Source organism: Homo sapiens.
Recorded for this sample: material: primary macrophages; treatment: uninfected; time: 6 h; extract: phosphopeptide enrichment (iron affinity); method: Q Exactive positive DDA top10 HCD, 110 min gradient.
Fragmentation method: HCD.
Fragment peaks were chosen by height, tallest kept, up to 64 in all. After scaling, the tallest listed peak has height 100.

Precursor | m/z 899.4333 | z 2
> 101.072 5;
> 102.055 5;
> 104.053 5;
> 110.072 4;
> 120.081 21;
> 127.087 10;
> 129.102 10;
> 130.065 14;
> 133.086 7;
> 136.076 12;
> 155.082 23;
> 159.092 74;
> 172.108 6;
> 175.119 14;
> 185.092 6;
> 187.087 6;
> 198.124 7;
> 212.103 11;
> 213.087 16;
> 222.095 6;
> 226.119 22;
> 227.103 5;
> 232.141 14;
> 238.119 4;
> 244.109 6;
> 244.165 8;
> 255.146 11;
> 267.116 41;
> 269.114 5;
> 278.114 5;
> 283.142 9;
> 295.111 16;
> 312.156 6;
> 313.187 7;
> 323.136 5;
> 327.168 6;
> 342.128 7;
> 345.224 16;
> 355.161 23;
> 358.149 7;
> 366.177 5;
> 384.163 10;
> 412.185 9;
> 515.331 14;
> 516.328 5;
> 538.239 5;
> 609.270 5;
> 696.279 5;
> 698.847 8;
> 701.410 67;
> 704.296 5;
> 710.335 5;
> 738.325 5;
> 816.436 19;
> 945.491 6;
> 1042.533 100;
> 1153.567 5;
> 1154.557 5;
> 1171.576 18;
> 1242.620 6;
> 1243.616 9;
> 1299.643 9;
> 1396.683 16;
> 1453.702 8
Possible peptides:
- GTWGPGAEPEDWGILGR: 98%
Modifications: none
Calculated monoisotopic mass: 1796.8482 Da
Bond coverage: 12 of 16
Residues whose order the peaks leave open: G1-W3, P9-E10, G13-I14
What each peak is: Imm-E (102.06), internal GP-CO (127.09), internal GP (155.08), Imm-W (159.09), y1 (175.12), internal GPG (212.10), internal PGA (226.12), internal EP (227.10), y2 (232.14), internal WG (244.11), internal GPGA (283.14), internal PED (342.13), y3 (345.22), internal PGAE (355.16), b4-H2O (384.16), y5 (515.33), b6-H2O (538.24), y13^2+ (698.85), y6 (701.41), b8-H2O (738.33), y7 (816.44), y9 (1042.53), y10-H2O (1153.57), y10-NH3 (1154.56), y10 (1171.58), y11 (1242.62), y11 M+1 (1243.62), y12 (1299.64), y13 (1396.68), y14 (1453.70)